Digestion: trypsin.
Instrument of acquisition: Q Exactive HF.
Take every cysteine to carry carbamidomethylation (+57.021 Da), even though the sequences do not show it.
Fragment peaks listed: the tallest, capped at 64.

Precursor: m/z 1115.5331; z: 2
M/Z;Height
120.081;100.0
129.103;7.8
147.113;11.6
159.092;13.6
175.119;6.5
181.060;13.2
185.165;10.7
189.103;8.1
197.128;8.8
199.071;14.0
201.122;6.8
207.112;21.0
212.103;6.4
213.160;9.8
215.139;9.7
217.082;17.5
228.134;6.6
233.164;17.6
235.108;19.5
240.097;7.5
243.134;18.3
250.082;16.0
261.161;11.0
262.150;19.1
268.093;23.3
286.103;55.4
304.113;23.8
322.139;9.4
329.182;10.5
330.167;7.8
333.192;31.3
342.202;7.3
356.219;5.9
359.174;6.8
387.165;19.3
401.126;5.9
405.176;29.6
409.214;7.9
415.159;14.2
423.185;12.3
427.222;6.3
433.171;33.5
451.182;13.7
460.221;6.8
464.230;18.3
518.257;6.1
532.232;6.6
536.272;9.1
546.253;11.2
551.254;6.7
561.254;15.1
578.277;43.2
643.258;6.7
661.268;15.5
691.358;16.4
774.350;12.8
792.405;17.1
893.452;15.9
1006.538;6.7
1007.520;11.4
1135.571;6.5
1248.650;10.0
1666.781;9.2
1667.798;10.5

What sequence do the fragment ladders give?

The 2+ precursor at m/z 1115.5331 corresponds to a neutral mass of 2229.052 Da.

y series, read from the C-terminus, beginning at water plus a proton (19.018):
y1 147.113: +128.095 = K
y2 333.192: +186.079 = W
y3 464.230: +131.038 = M
y4 578.277: +114.047 = N
y5 691.358: +113.081 = L/I
y6 792.405: +101.047 = T
y7 893.452: +101.047 = T
y8 1006.538: +113.086 = L/I
y9 1135.571: +129.033 = E
y10 1248.650: +113.079 = L/I
y ion 1666.781: +418.131 = unidentified residues
Final y -> MH+: 563.28 = unidentified residues

Reading from the N-terminal end, the b series starts at a proton (1.007):
b2 217.082: +216.075 = a mass that would fit D + T, or E + S
b3 304.113: +87.031 = S
b4 451.182: +147.069 = F

b 451.182 plus y 1666.781 differs from the neutral mass plus two protons by 113.10 = L/I

That gives <216.075>SFL<418.131>LELTTLNMWK; these steps do not settle the rest. Mass does not tell L from I, so L stands for either.

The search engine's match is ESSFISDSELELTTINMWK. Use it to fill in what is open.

Gap 216.075 -> ES (216.075)
Gap 418.131 -> SDSE (418.134)
The whole peptide comes to 2229.051 Da, against 2229.052 measured.

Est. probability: 0.99
Fragment matches: Imm-F = 120.081, b3-H2O = 286.103, y4 = 578.277, b4-H2O = 433.171, y2 = 333.192, b3 = 304.113, int. SF-CO = 207.112, int. SF = 235.108, y3 = 464.230, int. EL = 243.134, int. FI-CO = 233.164, b2 = 217.082, y6 = 792.405, y5 = 691.358, y7 = 893.452, y4-NH3 = 561.254, b2-H2O = 199.071, b4 = 451.182, Imm-W = 159.092, a4 = 423.185, y1 = 147.113, b5-H2O = 546.253, int. FI = 261.161, y14 isotope = 1667.798, int. TIN = 329.182, y10 = 1248.650, int. LT = 215.139, int. SSF = 322.139, y14 = 1666.781, int. LT-H2O = 197.128, y1-H2O = 129.103, int. SEL = 330.167, int. IS = 201.122, int. INM = 359.174, int. TINM = 460.221, y8 = 1006.538, int. IN = 228.134, y9 = 1135.571, int. LEL = 356.219